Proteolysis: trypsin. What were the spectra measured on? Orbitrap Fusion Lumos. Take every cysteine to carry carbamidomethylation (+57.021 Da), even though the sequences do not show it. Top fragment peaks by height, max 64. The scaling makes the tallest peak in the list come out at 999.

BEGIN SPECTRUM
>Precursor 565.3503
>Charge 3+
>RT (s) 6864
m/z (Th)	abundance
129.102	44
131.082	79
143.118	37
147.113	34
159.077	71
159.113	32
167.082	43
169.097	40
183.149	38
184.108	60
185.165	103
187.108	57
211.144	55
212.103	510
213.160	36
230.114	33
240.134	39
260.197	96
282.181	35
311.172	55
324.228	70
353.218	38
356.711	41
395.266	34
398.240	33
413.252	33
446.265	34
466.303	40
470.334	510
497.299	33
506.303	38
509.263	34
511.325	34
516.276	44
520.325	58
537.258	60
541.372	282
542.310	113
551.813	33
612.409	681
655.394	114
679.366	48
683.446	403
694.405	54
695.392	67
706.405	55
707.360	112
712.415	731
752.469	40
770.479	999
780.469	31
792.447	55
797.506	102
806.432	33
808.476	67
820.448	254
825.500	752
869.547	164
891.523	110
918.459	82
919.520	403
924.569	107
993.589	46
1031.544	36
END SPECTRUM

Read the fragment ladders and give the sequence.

The neutral mass is 1693.029 Da for the 3+ precursor at m/z 565.3503.

y series (read from the C-terminus; start 19.018, water plus a proton):
y1 147.113: +128.095 = K
y2 260.197: +113.084 = L/I
y4 470.334: +210.137 = a mass that would fit L/I + P
y5 541.372: +71.038 = A
y6 612.409: +71.037 = A
y7 683.446: +71.037 = A
y8 770.479: +87.033 = S
y9 869.547: +99.068 = V
From the final y ion to the whole peptide (MH+): 824.49 = a gap (residues unknown)

In the b series, reading runs from the N-terminus and begins at a proton (1.007):
b 542.310: +541.303 = a gap (residues unknown)
b 655.394: +113.084 = L/I
b 712.415: +57.021 = G
b 825.500: +113.085 = L/I
b 924.569: +99.069 = V

Combined: [541.303]LGLVSAAA[210.137]LK. These steps give only the mass of each gap. L is written for L/I.

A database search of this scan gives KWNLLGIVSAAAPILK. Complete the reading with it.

KWNL weighs 541.301, for the gap of 541.303.
PI weighs 210.137, for the gap of 210.137.
The whole peptide comes to 1693.029 Da, against 1693.029 measured.

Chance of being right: 0.99
Fragment annotation:
129.102  y(1)-H2O+
131.082  SA-CO internal
147.113  y(1)+
159.077  SA internal
159.113  VS-CO internal
169.097  AP internal
183.149  PI-CO internal
185.165  IV-CO internal
187.108  VS internal
211.144  PI internal
212.103  SAA-H2O internal
213.160  IV internal
230.114  SAA internal
240.134  AAP internal
260.197  y(2)+
282.181  API internal
311.172  AAAP internal
324.228  PIL internal
353.218  AAPI internal
356.711  b(6)++
395.266  APIL internal
398.240  NLLG internal
413.252  b(7)++
470.334  y(4)+
497.299  b(9)-H2O++
506.303  b(9)++
511.325  y(11)-H2O++
520.325  y(11)++
541.372  y(5)+
542.310  b(4)+
612.409  y(6)+
655.394  b(5)+
683.446  y(7)+
694.405  b(6)-H2O+
695.392  b(6)-NH3+
712.415  b(6)+
752.469  y(8)-H2O+
770.479  y(8)+
797.506  a(7)+
808.476  b(7)-NH3+
825.500  b(7)+
869.547  y(9)+
924.569  b(8)+
993.589  b(9)-H2O+